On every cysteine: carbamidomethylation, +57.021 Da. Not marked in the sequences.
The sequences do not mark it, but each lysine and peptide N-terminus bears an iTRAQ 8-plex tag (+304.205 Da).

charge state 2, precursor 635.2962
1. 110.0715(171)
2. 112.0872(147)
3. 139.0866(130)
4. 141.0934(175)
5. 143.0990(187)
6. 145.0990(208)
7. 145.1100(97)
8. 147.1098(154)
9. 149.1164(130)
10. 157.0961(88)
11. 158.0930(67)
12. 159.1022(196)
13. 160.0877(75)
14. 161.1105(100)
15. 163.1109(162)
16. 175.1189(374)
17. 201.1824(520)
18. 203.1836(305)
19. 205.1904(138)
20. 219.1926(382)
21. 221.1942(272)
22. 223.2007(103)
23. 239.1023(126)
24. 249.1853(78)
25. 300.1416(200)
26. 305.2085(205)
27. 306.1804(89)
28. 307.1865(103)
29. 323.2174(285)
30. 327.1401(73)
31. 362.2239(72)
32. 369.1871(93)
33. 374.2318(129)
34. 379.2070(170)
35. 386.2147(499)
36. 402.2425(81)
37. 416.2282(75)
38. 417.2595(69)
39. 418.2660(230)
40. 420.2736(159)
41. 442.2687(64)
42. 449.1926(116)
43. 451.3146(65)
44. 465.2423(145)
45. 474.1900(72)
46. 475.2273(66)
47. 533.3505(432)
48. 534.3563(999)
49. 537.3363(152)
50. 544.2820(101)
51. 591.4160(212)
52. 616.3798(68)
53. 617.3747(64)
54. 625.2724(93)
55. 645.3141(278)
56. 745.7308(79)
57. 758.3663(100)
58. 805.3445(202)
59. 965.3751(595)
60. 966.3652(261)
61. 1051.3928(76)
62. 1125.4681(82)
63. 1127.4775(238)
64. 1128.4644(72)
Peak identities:
y1: 175.12
y6: 645.31
y7: 805.34
immonium R-NH3: 112.09
b1: 465.24
y4: 449.19
b2: 625.27
y1-NH3: 158.09
Candidates:
  CCPVGCGR	90%
Mods: only the fixed ones
Elemental formula: C42[13C]7H84N17[15N]O15S3
Calculated mass: 1268.5731 Da
Mass error: +3.7 ppm
Cleavages seen: 4 of 7
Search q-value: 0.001
Measured neutral mass: 1268.578 Da

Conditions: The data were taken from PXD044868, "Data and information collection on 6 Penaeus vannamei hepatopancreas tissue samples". Material from Penaeus vannamei was analysed. Sample details: material: hepatopancreas; treatment: white spot syndrome virus infection; time: 12 h post infection. The proteins were cleaved with trypsin. The data come from Q Exactive HF.